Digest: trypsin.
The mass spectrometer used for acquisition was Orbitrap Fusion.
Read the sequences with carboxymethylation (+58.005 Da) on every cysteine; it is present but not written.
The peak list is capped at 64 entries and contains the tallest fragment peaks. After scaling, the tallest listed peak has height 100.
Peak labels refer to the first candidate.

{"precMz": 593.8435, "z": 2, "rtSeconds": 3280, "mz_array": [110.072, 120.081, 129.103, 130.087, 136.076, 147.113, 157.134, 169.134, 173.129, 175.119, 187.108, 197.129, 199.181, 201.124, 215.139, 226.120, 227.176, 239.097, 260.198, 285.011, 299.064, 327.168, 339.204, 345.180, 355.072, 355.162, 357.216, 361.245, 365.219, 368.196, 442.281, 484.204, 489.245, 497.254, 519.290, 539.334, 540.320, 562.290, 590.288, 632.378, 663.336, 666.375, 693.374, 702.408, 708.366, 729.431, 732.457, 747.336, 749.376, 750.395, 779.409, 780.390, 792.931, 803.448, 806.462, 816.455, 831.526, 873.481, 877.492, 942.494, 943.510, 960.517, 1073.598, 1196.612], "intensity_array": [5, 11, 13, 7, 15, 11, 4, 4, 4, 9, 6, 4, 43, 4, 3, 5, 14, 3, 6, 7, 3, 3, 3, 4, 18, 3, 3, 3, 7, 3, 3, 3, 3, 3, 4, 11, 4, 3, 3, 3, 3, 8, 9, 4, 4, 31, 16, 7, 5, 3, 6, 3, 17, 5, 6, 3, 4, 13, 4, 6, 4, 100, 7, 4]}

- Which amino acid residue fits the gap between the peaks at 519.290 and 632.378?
  The residue matching the gap of 113.088 is leucine or isoleucine (L/I), residue mass 113.084.

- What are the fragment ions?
  175.12: y1 +R; 519.29: y5; 632.38: y6 +L; 729.43: y7 +P; 365.22: y7^2; 816.46: y8 +S; 873.48: y9 +G; 960.52: y10 +S; 1073.60: y11 +I; 227.18: b2 +II; 942.49: y10-H2O; 199.18: a2; 173.13: int(IS-CO); 201.12: int(IS); 345.18: int(ISGS)

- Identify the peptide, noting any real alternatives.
    IISGSPLGSLSR 99%

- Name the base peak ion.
  You are looking at y10 at m/z 960.517, which corresponds to the last 10 residues (SGSPLGSLSR), charge 1+.